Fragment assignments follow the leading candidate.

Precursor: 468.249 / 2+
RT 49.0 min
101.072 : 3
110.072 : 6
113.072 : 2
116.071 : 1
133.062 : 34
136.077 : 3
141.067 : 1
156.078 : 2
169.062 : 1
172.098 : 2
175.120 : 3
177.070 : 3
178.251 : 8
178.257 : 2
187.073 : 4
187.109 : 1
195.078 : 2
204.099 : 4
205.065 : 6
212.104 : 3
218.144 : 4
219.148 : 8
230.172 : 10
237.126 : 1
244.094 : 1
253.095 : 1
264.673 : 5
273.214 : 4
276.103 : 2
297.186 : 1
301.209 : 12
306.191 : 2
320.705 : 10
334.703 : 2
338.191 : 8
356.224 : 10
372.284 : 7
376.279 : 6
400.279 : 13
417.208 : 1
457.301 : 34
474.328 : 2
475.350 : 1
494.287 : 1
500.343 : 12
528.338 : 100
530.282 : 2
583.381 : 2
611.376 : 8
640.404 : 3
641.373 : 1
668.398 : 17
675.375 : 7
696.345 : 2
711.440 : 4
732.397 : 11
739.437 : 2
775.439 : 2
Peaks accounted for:
y1	133.062
y2	204.099
b1	301.209
b2	400.279
b3	457.301
b4	528.338
b5	675.375
b6	732.397
y2-NH3	187.073
y3-NH3	244.094
b5-CH4SO	611.376
b6-CH4SO	668.398
b7-CH4SO	739.437
a1	273.214
a2	372.284
a4	500.343
int M[Oxidation]G-CO	177.070
int M[Oxidation]G	205.065
int GAM[Oxidation]	276.103
cleaved tag	230.172
Proposed peptide: [TMT6plex]-AVGAM[Oxidation]GAN (near certain, 99%)
Modifications: a TMT 6/10/11-plex tag on the N-terminus and oxidation on M5 | Calculated monoisotopic mass: 934.4745 Da | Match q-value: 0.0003 | Protein: Beta-lactamase domain protein (Dhaf_3607, B8FQT7) | Species: Desulfitobacterium hafniense | Precursor neutral mass: 934.483 Da | Peptide ends: one end was not made by the enzyme | Order taken from the database: none

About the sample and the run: Biological source: Desulfitobacterium hafniense DCB-2. Experimental condition: strain: DCB-2; material: cells; extract: OFF-Gel peptide fraction; fraction: 04. Protease for the digest: trypsin. Instrument = Orbitrap Fusion Lumos; fragmentation = HCD.